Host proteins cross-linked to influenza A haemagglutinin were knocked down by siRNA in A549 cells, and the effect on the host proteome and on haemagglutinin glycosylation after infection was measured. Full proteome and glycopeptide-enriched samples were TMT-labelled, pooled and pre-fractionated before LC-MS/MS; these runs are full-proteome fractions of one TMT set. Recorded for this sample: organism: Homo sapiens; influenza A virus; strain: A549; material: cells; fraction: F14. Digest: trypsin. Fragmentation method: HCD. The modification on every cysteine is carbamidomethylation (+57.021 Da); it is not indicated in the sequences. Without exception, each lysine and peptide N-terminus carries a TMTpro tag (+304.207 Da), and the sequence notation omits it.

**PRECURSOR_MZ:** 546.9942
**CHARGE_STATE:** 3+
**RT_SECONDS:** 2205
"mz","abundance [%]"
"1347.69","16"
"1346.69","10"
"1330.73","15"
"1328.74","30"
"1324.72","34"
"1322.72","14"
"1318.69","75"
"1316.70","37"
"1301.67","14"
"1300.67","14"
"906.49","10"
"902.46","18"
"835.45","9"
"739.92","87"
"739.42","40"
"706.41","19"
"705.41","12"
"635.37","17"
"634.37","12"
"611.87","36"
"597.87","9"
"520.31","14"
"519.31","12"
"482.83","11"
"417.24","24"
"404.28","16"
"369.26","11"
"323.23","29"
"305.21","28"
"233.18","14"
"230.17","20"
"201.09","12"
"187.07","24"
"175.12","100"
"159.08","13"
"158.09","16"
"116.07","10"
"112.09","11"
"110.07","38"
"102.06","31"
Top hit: KLNEEIER
ID confidence: 90%
Runners-up: KVQEEELR, probability 5%
Modifications: only the fixed ones; Monoisotopic mass: 1637.9598 Da; Precursor error: +0.6 ppm; Source protein: Serine/threonine-protein kinase MRCK beta (CDC42BPB, Q9Y5S2); Position in protein: 489-496; Organism: Homo sapiens; Measured neutral mass: 1637.961 Da; Order not shown by the fragments: L2-N3, I6-E7
Fragment ions (first sequence): [(175.12, "y1+"), (611.87, "b5++"), (102.06, "Imm-E"), (305.21, "tag ion"), (417.24, "y3+"), (902.46, "y7+"), (158.09, "y1-NH3+"), (482.83, "b3++"), (112.09, "Imm-R-NH3"), (369.26, "b1++")]